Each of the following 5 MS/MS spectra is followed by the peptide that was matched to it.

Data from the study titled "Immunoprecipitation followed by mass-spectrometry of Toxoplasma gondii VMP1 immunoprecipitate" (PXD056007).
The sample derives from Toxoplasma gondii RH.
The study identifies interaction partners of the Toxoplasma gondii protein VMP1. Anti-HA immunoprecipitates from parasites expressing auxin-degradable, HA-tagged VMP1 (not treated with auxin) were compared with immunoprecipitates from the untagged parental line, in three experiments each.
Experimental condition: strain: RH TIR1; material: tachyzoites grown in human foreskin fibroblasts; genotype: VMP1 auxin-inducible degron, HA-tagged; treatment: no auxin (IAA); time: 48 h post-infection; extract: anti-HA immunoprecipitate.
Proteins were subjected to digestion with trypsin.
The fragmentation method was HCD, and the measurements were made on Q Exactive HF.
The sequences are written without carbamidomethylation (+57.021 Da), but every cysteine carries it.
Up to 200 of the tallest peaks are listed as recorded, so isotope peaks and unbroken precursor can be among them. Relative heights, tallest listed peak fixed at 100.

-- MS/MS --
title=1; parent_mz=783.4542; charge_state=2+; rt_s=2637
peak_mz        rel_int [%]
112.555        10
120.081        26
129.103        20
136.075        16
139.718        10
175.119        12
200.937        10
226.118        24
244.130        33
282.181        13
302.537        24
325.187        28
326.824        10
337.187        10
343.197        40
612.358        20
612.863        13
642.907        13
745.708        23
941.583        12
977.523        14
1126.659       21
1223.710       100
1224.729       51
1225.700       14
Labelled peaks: 175.119 is y1, 226.118 is b2-H2O, 244.130 is b2, 325.187 is b3-H2O, 343.197 is b3, 612.358 is y11^2, 612.863 is y11^2+i, 941.583 is y8, 1126.659 is y10, 1223.710 is y11
Best candidate: DKVPGQGIIQEILR (probable, 90%)

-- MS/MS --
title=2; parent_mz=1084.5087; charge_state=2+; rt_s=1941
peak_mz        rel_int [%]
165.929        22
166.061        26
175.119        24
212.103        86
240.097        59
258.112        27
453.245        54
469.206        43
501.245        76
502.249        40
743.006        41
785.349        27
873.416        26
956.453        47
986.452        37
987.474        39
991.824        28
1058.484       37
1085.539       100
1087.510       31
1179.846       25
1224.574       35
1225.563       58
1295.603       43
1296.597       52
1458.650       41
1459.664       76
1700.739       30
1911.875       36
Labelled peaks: 175.119 is y1, 212.103 is internal PN, 240.097 is b2-H2O, 258.112 is b2, 453.245 is internal QPNL, 469.206 is b4, 501.245 is y3, 502.249 is y3+i, 785.349 is y13-NH3^2, 873.416 is b7, 986.452 is y8, 1087.510 is y9, 1224.574 is y10, 1295.603 is y11, 1296.597 is y11+i, 1458.650 is y12
Best candidate: (+42.01)-SQPNLQYAHTGAIEDYYR (secure, 99%)

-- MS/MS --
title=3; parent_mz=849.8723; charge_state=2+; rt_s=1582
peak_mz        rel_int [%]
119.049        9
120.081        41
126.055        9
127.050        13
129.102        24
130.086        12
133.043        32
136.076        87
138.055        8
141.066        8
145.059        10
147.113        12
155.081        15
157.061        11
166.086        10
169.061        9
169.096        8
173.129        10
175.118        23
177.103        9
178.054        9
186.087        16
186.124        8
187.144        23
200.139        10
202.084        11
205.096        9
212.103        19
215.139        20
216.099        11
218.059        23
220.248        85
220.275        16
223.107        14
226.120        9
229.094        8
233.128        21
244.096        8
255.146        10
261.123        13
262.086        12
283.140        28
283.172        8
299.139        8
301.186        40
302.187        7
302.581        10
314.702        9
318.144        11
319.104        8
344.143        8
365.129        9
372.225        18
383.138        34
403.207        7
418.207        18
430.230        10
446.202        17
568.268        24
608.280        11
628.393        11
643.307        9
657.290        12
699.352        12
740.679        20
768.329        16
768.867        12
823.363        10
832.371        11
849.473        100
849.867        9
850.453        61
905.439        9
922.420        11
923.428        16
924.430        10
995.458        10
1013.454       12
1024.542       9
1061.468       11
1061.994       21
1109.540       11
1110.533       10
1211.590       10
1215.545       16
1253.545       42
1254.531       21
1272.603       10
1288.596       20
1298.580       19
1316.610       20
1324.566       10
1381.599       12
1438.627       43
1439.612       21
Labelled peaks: 120.081 is imm. F, 133.043 is imm. C(cam), 136.076 is imm. Y, 166.086 is y1, 186.087 is internal GGA, 205.096 is y2-H2O, 212.103 is internal PGG, 223.107 is y2, 226.120 is internal GAP, 233.128 is a2, 261.123 is b2, 283.140 is internal PGGA, 318.144 is b3, 319.104 is internal TCG, 365.129 is y3-H2O, 383.138 is y3, 418.207 is a5, 446.202 is b5, 608.280 is b12^2, 699.352 is b7, 768.329 is y15^2, 849.867 is parent^2, 1215.545 is b12, 1253.545 is y11, 1298.580 is b13-H2O, 1316.610 is b13, 1324.566 is y12, 1381.599 is y13, 1438.627 is y14
Best candidate: YPGGAPRPTTCGTCGF (secure, 99%)

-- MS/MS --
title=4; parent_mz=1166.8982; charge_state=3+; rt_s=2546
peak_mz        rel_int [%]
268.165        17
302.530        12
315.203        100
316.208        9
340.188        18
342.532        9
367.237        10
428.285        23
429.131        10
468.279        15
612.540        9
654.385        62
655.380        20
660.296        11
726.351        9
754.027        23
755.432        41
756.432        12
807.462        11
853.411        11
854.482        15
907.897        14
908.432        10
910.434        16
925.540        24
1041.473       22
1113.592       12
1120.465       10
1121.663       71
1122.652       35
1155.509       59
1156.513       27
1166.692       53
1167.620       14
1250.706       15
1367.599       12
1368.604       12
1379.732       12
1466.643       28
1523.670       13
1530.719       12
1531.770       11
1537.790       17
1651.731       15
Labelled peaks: 268.165 is internal PVA, 315.203 is y3, 316.208 is y3+i, 340.188 is internal PEI, 367.237 is internal PVAV, 428.285 is y4, 468.279 is internal PVAVT, 654.385 is y6, 660.296 is internal PDVGQY, 755.432 is y7, 756.432 is y7+i, 853.411 is b7, 854.482 is y8, 907.897 is b16^2, 910.434 is b8, 925.540 is y9, 1041.473 is b9, 1121.663 is y11, 1155.509 is b10, 1156.513 is b10+i, 1250.706 is y12, 1367.599 is b12, 1368.604 is b12+i, 1379.732 is y13, 1466.643 is b13, 1523.670 is b14, 1537.790 is y15, 1651.731 is b15
Best candidate: KFFETAEGMNPDVGQYFSAEEPVAVTPEIPAK (secure, 99%)

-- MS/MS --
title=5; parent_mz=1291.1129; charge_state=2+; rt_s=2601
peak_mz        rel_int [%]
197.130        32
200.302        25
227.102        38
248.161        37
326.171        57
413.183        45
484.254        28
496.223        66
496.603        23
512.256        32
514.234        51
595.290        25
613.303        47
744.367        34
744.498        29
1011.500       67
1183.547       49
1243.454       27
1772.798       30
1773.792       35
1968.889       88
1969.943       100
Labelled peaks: 197.130 is b2, 227.102 is internal PE, 248.161 is y2, 326.171 is b3, 413.183 is internal PEW, 484.254 is a4, 512.256 is b4, 514.234 is internal PEWT, 595.290 is b5-H2O, 613.303 is b5, 1011.500 is y9, 1183.547 is y11, 1772.798 is y17, 1773.792 is y17+i
Best candidate: VPEWTPVTGSCALGDGYTDIDVTK (probable, 90%)